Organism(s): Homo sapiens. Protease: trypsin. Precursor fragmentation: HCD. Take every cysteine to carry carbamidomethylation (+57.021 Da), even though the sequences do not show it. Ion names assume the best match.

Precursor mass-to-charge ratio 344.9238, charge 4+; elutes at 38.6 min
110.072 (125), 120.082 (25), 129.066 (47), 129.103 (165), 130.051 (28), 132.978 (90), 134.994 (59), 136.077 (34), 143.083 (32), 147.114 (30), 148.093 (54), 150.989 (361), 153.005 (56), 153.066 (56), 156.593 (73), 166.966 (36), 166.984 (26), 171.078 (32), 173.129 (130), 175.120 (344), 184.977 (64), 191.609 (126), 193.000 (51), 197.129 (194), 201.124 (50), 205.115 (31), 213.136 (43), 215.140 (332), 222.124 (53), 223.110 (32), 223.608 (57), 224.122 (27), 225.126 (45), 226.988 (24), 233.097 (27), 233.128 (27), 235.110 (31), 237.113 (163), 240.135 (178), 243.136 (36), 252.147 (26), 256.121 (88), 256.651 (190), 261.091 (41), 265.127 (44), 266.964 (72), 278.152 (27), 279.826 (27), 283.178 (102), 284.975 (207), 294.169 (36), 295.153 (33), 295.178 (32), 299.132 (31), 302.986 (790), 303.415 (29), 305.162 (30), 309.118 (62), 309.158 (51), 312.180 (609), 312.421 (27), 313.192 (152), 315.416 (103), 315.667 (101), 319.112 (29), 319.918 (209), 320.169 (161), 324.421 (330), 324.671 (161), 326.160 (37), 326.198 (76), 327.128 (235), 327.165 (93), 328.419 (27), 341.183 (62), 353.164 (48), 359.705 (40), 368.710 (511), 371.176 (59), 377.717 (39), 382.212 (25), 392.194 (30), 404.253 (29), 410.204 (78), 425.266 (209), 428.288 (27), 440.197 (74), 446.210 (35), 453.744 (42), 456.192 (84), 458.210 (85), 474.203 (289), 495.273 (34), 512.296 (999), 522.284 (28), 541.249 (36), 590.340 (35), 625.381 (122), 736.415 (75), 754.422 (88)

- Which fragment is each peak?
  175.12 y1, 312.18 y2, 156.59 y2(2+), 425.27 y3, 213.14 y3(2+), 512.30 y4, 256.65 y4(2+), 625.38 y5, 313.19 y5(2+), 754.42 y6, 377.72 y6(2+), 252.15 y6(3+), 294.17 y2-H2O, 295.15 y2-NH3, 495.27 y4-NH3, 736.42 y6-H2O, 368.71 y6-H2O(2+), 240.14 b2-H2O, 371.18 b3-H2O, 458.21 b4-H2O, 110.07 H immonium

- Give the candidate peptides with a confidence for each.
  EKMSM[Oxidation]EISIHR, 0.90; EKM[Oxidation]SMEISIHR, 0.10
Positional isomers that this scan does not fully resolve.

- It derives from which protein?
  Serine/threonine-protein kinase PLK1 (PLK1, P53350), residues 96 to 106.

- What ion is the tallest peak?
  Identity of m/z 512.296: y4 - the last 4 residues (SIHR), charge 1+.

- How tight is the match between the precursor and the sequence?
  Calculated m/z: 344.9220; error: +5.3 ppm.

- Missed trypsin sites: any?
  1 left uncut: after K2.